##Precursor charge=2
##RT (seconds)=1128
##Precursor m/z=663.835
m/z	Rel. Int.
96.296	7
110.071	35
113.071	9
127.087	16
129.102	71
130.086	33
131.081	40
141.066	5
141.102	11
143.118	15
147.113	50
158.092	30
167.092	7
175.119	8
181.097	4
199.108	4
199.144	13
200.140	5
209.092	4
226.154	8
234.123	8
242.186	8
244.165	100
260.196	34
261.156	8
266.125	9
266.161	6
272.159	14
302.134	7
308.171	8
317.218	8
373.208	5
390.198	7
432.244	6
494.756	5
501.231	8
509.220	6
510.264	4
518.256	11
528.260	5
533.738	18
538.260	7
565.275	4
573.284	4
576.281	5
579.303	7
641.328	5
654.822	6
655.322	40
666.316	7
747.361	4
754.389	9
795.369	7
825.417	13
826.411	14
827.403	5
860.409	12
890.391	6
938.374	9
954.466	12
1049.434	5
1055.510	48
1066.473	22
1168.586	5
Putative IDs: {"[Carbamidomethyl]-TITEAVHQEGGK": "likely, 80%", "something unlisted": "long shot, 20%"}
Matched peaks: a2+ at 244.165; y1-H2O+ at 129.102; y1+ at 147.113; y10+ at 1055.510; y6+ at 655.322; a1+ at 131.081; imm. H at 110.071; y1-NH3+ at 130.086; b2+ at 272.159; y8+ at 825.417; y9+ at 954.466; y5+ at 518.256; y7+ at 754.389; int. HQ at 266.125; y5-NH3+ at 501.231; y3+ at 261.156; int. AVH at 308.171; int. TEA at 302.134; y4+ at 390.198; p-H2O++ at 654.822; b3+ at 373.208; y10++ at 528.260; y11+ at 1168.586; y11-NH3++ at 576.281; b5+ at 573.284

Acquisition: Sampled organism(s): Escherichia coli. Proteins were subjected to digestion with trypsin. The instrument was Q Exactive, and the fragmentation method was HCD.